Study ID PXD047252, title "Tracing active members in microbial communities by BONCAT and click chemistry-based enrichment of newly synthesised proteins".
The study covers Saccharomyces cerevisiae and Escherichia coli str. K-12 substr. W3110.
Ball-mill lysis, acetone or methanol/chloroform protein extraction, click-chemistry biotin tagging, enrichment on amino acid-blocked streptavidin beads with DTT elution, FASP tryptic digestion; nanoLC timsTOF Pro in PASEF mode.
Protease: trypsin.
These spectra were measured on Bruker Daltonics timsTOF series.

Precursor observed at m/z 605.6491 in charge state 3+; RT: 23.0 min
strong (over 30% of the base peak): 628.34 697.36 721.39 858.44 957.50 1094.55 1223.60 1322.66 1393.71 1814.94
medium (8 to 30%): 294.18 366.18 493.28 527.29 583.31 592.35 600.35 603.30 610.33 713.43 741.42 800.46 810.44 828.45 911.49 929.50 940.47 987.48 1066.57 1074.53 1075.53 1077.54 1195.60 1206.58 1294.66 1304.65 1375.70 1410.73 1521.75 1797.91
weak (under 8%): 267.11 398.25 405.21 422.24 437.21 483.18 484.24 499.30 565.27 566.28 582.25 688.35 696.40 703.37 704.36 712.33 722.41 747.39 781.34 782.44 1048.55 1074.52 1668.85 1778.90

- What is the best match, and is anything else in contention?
  RLAGETLSEHEVAQFK - 0.99

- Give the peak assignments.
  294.18 -> y2, 422.24 -> y3, 493.28 -> y4, 592.35 -> y5, 721.39 -> y6, 858.44 -> y7, 987.48 -> y8, 1074.52 -> y9, 398.25 -> b4, 527.29 -> b5, 628.34 -> b6, 741.42 -> b7, 828.45 -> b8, 957.50 -> b9, 1094.55 -> b10, 1223.60 -> b11, 1322.66 -> b12, 1393.71 -> b13, 697.36 -> b13²⁺, 1521.75 -> b14, 405.21 -> y3-NH3, 703.37 -> y6-H2O, 704.36 -> y6-NH3, 610.33 -> b6-H2O, 810.44 -> b8-H2O, 940.47 -> b9-NH3, 1077.54 -> b10-NH3, 603.30 -> b11-H2O²⁺, 1304.65 -> b12-H2O, 1375.70 -> b13-H2O, 688.35 -> b13-H2O²⁺, 499.30 -> a5, 600.35 -> a6, 713.43 -> a7, 800.46 -> a8, 929.50 -> a9, 1066.57 -> a10, 1195.60 -> a11, 1294.66 -> a12, 1814.94 -> prec, 267.11 -> internal EH, 437.21 -> internal HEVA, 483.18 -> internal SEHE